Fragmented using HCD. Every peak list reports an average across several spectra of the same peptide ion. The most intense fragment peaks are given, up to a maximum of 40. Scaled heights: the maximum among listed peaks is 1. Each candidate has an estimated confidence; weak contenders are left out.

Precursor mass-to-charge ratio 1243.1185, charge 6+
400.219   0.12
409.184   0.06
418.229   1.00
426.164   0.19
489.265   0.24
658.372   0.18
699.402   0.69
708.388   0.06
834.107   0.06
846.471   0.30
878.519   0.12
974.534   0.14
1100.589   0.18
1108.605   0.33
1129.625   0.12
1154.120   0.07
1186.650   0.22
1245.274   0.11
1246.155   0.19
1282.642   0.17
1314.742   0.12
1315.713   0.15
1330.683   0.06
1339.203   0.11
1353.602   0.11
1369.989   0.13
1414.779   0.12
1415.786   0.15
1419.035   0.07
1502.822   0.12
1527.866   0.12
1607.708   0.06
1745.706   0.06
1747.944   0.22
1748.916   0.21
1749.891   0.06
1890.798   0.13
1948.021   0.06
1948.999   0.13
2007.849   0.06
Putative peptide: LTISKDTSKNQVVLKVTNMDPADTATYYC[Carbamidomethyl]ARDMIFNFYFDVWGQGTTVTVSSASTKGPSVFPLAPSSK [90%]
Monoisotopic mass: 7452.6673 Da; Matched intensity: 76%; Cleavages seen: 19 of 67; Residues the ladder does not order: L1-D6, T7-S8, N10-V12, K15-D20, P21-V41, G43-V48, T49-V50, S51-A53, P58-F61, P62-L63, P65-K68
Annotated peaks:
400.219   0.12 (y4-H2O)
409.184   0.06 (internal-FNF)
418.229   1.00 (y4)
426.164   0.19 (internal-YFD)
489.265   0.24 (y5)
658.372   0.18 (b6)
699.402   0.69 (y7)
708.388   0.06 (y14 2+)
834.107   0.06 (?)
846.471   0.30 (b8)
878.519   0.12 (?)
974.534   0.14 (b9)
1100.589   0.18 (?)
1108.605   0.33 (b20 2+)
1129.625   0.12 (y11)
1154.120   0.07 (?)
1186.650   0.22 (y12)
1245.274   0.11 (?)
1246.155   0.19 (y26 2+)
1282.642   0.17 (?)
1314.742   0.12 (y13)
1315.713   0.15 (b12)
1330.683   0.06 (y27-NH3 2+)
1339.203   0.11 (y27 2+)
1353.602   0.11 (?)
1369.989   0.13 (?)
1414.779   0.12 (b13)
1415.786   0.15 (y14)
1419.035   0.07 (?)
1502.822   0.12 (y15)
1527.866   0.12 (b14)
1607.708   0.06 (?)
1745.706   0.06 (?)
1747.944   0.22 (y18)
1748.916   0.21 (?)
1749.891   0.06 (?)
1890.798   0.13 (?)
1948.021   0.06 (y20)
1948.999   0.13 (y20 13C)
2007.849   0.06 (?)